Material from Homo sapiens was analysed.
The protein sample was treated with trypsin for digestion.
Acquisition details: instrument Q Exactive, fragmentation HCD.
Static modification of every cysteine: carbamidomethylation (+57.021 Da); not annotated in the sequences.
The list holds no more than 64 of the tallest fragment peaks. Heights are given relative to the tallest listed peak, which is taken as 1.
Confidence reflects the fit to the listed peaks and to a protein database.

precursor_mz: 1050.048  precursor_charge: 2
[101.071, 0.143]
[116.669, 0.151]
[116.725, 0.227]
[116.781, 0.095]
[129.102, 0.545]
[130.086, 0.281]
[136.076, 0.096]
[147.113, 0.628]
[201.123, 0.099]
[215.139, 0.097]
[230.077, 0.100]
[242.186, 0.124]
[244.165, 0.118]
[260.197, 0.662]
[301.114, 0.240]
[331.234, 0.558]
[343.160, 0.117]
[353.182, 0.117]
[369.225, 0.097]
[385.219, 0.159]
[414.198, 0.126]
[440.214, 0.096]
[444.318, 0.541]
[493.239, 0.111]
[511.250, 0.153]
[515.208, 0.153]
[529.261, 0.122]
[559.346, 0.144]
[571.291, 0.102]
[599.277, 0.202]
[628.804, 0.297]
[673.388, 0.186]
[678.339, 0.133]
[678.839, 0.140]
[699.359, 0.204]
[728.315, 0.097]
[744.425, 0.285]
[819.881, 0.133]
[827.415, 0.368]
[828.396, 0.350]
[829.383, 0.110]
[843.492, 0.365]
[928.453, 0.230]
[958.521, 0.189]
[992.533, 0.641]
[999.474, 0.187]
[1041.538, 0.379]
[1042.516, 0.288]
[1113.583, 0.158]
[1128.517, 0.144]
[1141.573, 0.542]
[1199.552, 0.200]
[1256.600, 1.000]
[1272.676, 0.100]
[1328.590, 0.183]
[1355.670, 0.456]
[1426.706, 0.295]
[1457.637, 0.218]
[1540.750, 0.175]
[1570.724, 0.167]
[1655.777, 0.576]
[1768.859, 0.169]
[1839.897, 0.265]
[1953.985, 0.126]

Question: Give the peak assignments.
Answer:
ion	m/z
imm. Q	101.071
y1-18	129.102
y1-17	130.086
y1	147.113
a2	201.123
internal ND	230.077
y2-18	242.186
y2	260.197
internal AND	301.114
y3	331.234
internal NDL	343.160
b3	385.219
internal ANDL	414.198
y4	444.318
y5	559.346
b9^2	571.291
b10^2	628.804
y6	673.388
b11^2	678.339
b11^2 isotope	678.839
b5	699.359
y7	744.425
b14-17^2	819.881
b6	827.415
b14^2	828.396
y8	843.492
y9	958.521
y17^2	992.533
parent-17^2	1041.538
b8	1042.516
a9	1113.583
b9	1141.573
b10	1256.600
y12	1272.676
b11	1355.670
b12	1426.706
b13	1540.750
b14	1655.777
b15	1768.859
b16	1839.897

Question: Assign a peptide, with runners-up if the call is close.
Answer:
#1 DLRQWQTNVDVANDLALK, probability 0.99